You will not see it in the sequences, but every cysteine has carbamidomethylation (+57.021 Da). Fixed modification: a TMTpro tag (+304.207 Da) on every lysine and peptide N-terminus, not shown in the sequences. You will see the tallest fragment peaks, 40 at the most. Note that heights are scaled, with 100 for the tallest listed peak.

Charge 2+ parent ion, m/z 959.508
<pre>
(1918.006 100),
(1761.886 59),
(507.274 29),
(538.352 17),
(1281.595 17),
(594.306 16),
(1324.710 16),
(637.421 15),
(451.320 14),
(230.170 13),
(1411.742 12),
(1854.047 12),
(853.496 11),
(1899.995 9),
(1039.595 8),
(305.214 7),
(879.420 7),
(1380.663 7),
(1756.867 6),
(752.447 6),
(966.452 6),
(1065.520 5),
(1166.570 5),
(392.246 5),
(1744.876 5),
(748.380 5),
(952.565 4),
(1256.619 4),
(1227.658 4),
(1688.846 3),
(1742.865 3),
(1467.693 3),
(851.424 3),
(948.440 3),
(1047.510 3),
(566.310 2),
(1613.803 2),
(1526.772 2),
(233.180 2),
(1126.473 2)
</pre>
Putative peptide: SDSPGMSVTDVSK (99%)
Elemental formula: C68[13C]14H138N16[15N]4O29S
Theoretical neutral mass: 1917.0010 Da
Explained intensity: 73%
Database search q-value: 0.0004
Precursor neutral mass: 1917.001 Da
Peak assignments: {"cleaved tag": 305.21, "b1": 392.25, "y1": 451.32, "b2": 507.27, "y2": 538.35, "a3": 566.31, "b3": 594.31, "y3": 637.42, "b5": 748.38, "y4": 752.45, "a6": 851.42, "y5": 853.50, "b6": 879.42, "b7-H2O": 948.44, "y6": 952.57, "b7": 966.45, "y7": 1039.60, "b8-H2O": 1047.51, "b8": 1065.52, "b9": 1166.57, "y9": 1227.66, "b10": 1281.60, "y10": 1324.71, "b11": 1380.66, "y11": 1411.74, "b12": 1467.69, "y12": 1526.77, "p": 1918.01}

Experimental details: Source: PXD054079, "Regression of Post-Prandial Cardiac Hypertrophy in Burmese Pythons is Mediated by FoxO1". This sample is of Python bivittatus origin. Experimental condition: material: heart ventricle tissue; mixed: pooled feeding timepoints (TMT multiplex). Peptides were produced with trypsin as the protease. Acquired on Q Exactive HF-X. The software merged each recognised isotope cluster into one peak at charge 1.